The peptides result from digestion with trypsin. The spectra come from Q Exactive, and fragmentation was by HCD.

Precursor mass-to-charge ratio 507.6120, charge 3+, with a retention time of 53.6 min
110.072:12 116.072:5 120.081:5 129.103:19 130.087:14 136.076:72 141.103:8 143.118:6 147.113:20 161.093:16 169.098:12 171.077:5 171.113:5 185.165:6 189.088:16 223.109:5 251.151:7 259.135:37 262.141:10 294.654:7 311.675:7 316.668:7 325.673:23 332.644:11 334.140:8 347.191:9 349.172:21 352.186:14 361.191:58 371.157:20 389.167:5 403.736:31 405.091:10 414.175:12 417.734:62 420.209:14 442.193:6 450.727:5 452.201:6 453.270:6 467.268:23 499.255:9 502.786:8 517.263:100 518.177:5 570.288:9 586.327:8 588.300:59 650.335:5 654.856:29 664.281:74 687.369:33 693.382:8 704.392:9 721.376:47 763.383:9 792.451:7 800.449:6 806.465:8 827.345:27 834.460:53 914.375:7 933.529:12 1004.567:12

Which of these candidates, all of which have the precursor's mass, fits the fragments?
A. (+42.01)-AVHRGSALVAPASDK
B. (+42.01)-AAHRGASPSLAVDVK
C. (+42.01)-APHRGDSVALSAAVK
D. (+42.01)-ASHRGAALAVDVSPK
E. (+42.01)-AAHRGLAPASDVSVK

The answer is A. Match counts for b and y ions: 23 for A, 2 for B, 2 for C, 2 for D and 2 for E.

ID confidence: confident
What each peak is:
ion	m/z
y1	147.113
y2	262.141
y3	349.172
y4	420.209
y5	517.263
y5^2+	259.135
y6	588.300
y6^2+	294.654
y7	687.369
y8	800.449
y12^2+	586.327
y13^2+	654.856
y14^2+	704.392
b6	650.335
b6^2+	325.673
b7	721.376
b7^2+	361.191
b8	834.460
b8^2+	417.734
b9	933.529
b9^2+	467.268
b10	1004.567
b10^2+	502.786
y1-H2O	129.103
y1-NH3	130.087
y5-H2O	499.255
y6-H2O	570.288
b6-H2O^2+	316.668
b7-H2O^2+	352.186
a7	693.382
a8	806.465
int. AP-CO	141.103
int. VA-CO	143.118
int. AP	169.098
int. VA	171.113
int. PASD	371.157
immonium H	110.072